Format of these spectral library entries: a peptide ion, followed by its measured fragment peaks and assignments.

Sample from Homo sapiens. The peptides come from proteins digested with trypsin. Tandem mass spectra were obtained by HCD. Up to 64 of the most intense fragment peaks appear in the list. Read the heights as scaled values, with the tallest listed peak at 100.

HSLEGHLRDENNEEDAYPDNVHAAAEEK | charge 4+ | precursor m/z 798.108
(110.072 100.0)(immonium H) (136.076 67.6)(immonium Y) (888.382 44.0)(b15++) (225.099 31.8)(b2) (1180.562 31.4)(y11) (129.102 27.0)(y1-H2O)
(755.369 26.1)(y7) (383.156 25.7) (454.192 24.6) (923.902 22.5)(b16++) (258.145 21.7)(y2-H2O) (327.130 21.5)(PDN internal)
(312.119 21.3) (618.309 20.5)(y6) (590.784 18.6)(y11++) (879.879 18.1)(b15-H2O++ iso1) (468.266 16.7) (547.272 14.8)(y5)
(276.155 14.8)(y2) (147.113 14.1)(y1) (1181.551 13.9) (766.352 13.8)(b13++) (130.087 13.7)(y1-NH3) (525.232 12.9)
(879.380 12.4)(b15-H2O++) (1005.930 11.9) (768.828 11.7) (634.291 11.4)(PDNVHA internal) (914.899 10.6)(b16-H2O++) (701.830 10.4)(b12++)
(378.187 10.1)(y7++) (246.157 9.7) (290.161 9.7) (586.916 9.5) (1069.429 9.5) (905.418 9.3)
(1005.445 8.4) (213.087 8.3)(PD internal) (476.236 8.3)(y4) (480.221 8.1) (173.129 7.6) (592.927 7.5)
(209.104 7.5)(HA internal) (426.201 7.4)(PDNV internal) (705.334 7.3) (235.119 7.2) (175.119 6.9) (240.135 6.9)
(351.178 6.9)(NVH internal) (757.368 6.9) (355.163 6.7) (398.205 6.7) (644.805 6.6)(b11++) (467.227 6.5)(b4)
(819.856 6.3) (991.441 6.3) (563.259 6.2)(PDNVH internal) (102.056 6.2)(immonium E) (776.364 6.1) (1309.554 6.1)
(143.082 5.9)(AA internal) (197.103 5.8)(a2) (693.326 5.7) (830.868 5.6)(b14++)
Assignment confidence: very strong

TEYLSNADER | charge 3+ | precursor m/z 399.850
(120.081 100.0) (304.161 64.1)(y2) (231.097 39.4)(b2) (652.255 34.8) (175.119 26.0)(y1) (136.076 25.0)(immonium Y)
(419.188 23.4)(y3) (394.160 23.0)(b3) (203.103 13.9)(a2) (537.228 11.5) (587.239 10.6)(y5-NH3) (490.223 10.5)(y4)
(129.102 9.2) (170.059 9.2) (286.149 8.5)(y2-H2O) (519.207 8.0) (102.055 7.3)(immonium E) (674.276 7.1)(y6-NH3)
(158.092 4.6)(y1-NH3) (130.086 4.5) (262.139 4.4) (308.073 3.8) (147.112 3.6) (141.065 3.5)
(103.054 3.5) (249.159 3.4) (650.239 3.0) (604.264 3.0)(y5) (691.299 3.0)(y6) (535.212 2.9)
(240.130 2.9) (132.080 2.5) (478.570 2.4) (217.097 2.4) (410.872 2.4) (227.102 2.3)
(1077.830 2.3) (233.093 2.2) (486.207 2.1) (246.121 2.1) (110.071 2.1) (915.447 2.1)
(151.481 2.1) (287.920 2.0) (240.803 1.8)
Assignment confidence: very strong

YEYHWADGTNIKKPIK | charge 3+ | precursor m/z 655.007
(129.102 100.0)(y1-H2O) (136.075 95.9)(immonium Y) (357.249 84.8)(y3) (265.118 58.9)(a2) (147.113 53.8)(y1) (301.129 49.9)(YH internal)
(130.086 42.3)(y1-NH3) (293.112 41.1)(b2) (613.438 38.4)(y5) (485.343 28.9)(y4) (565.240 27.3)(a4) (183.149 25.5)(PI-CO internal)
(593.233 23.6)(b4) (273.134 23.3)(YH-CO internal) (467.333 22.1)(y4-H2O) (159.092 21.5)(immonium W) (339.238 18.6)(y3-H2O) (685.892 17.2)(y12++)
(996.520 16.3) (228.134 15.2)(NI internal) (211.144 15.1)(PI internal) (257.197 14.9)(KK internal) (487.208 14.6)(YHW internal) (324.145 14.4)(HW internal)
(779.314 14.2)(b5) (175.119 14.2) (965.372 14.2)(b7) (296.149 14.1)(HW-CO internal) (751.318 13.3)(a5) (284.102 12.9)
(868.465 12.9) (430.171 12.5)(EYH internal) (1022.401 12.5)(b8) (1237.487 12.1)(b10) (754.924 11.5)(y13++ iso1) (200.139 11.5)(NI-CO internal)
(754.422 11.2)(y13++) (850.347 10.7)(b6) (1184.699 10.4)(y11) (260.197 10.3)(y2) (726.521 10.1)(y6) (828.456 9.8)
(840.562 9.8)(y7) (593.352 9.5)(y11++ iso1) (626.335 9.5) (673.270 9.2) (201.087 9.0) (242.185 8.7)(y2-H2O)
(510.206 8.7)(HWAD internal) (1113.653 8.4)(y10) (592.851 8.3)(y11++) (622.347 8.3) (228.112 8.0) (499.819 7.9)(y9++)
(120.080 7.8) (1014.528 7.5) (503.282 7.3)(y13+++) (1350.557 7.3) (166.061 7.1) (649.336 6.9)(precursor-NH3+++)
(595.426 6.9) (130.065 6.7) (677.381 6.7)(y12-NH3++) (968.436 6.5)
Assignment confidence: very strong

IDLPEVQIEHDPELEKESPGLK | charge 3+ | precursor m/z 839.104
(1087.552 100.0)(y19++) (725.369 70.1)(y19+++) (229.118 57.8)(b2) (1226.663 52.1)(y11) (613.833 49.4)(y11++) (948.442 43.8)
(763.397 35.9)(y20+++ iso1) (227.102 33.3)(PE internal) (414.270 31.7)(y4) (1202.116 21.8)(y21++ iso1) (763.062 21.4)(y20+++) (974.501 21.2)(y17++)
(201.123 20.8)(a2) (916.457 19.7)(y16-NH3++) (501.302 19.5)(y5) (454.228 16.8)(PEVQ internal) (326.171 16.5)(DLP internal) (861.441 16.5)(y15++ iso1)
(924.971 16.3)(y16++) (1039.020 14.6)(y18++) (1202.601 14.6) (860.934 14.2)(y15++) (199.108 14.0)(PE-CO internal) (1144.089 13.9)(y20++)
(758.445 13.6)(y7) (887.485 12.7)(y8) (567.314 11.9)(PEVQI internal) (630.344 11.9)(y6) (1341.689 11.5)(y12) (1201.622 11.1)(y21++)
(804.395 11.0)(y14++) (342.201 10.1)(b3) (722.346 9.9) (1000.560 9.2)(y9) (1079.047 9.2)(y19-NH3++) (739.878 9.1)(y13++)
(915.957 8.8)(y16-H2O++) (833.427 8.7)(precursor-NH3+++) (1478.748 8.6)(y13) (1061.524 8.1) (1607.790 8.1)(y14) (1062.543 7.9)
(183.113 7.8) (795.401 7.3)(y14-H2O++) (474.724 7.3) (696.353 7.2)(PEVQIE internal) (587.771 6.7) (253.093 6.6)(HD internal)
(888.478 6.5) (1184.072 6.3) (1078.544 6.0)(y19-H2O++) (568.307 6.0)(b5) (650.005 5.9) (606.252 5.7)
(500.788 5.7)(y9++) (671.848 5.6) (1174.546 5.5) (340.185 5.5)(LPE internal) (1030.528 5.5)(y18-NH3++) (834.409 5.5)
(1289.638 5.4)(b11) (301.151 5.2) (1176.551 4.8) (382.135 4.8)(EHD internal)
Assignment confidence: very strong